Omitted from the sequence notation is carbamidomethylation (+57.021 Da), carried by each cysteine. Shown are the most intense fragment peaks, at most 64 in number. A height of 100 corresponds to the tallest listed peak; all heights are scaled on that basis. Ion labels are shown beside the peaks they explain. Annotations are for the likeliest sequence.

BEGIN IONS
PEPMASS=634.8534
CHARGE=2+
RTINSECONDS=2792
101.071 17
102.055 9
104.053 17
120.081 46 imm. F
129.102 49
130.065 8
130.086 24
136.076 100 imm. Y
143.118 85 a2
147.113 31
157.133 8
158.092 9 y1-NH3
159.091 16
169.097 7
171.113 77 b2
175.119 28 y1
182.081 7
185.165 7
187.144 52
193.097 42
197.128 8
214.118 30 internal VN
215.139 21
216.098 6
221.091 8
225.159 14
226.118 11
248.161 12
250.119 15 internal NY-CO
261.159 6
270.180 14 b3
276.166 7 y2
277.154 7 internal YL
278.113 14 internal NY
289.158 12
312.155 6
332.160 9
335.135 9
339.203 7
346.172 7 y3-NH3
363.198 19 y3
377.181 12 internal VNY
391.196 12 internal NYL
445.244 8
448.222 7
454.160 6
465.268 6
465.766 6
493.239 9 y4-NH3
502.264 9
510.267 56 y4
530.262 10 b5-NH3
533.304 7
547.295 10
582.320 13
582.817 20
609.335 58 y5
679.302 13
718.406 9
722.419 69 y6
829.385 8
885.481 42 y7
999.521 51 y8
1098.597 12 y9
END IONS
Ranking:
  GLVNYLVFSTR [0.99]
Precursor mass error: -0.2 ppm | Matched intensity: 59% | Bond coverage: 9 of 10 | Order not shown by the fragments: G1-L2

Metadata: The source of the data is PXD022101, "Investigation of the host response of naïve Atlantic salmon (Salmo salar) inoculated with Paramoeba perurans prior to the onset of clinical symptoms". Organism(s): Salmo salar. The sample: material: blood serum. The enzyme used for digestion was trypsin. Recorded with HCD fragmentation (instrument: Q Exactive).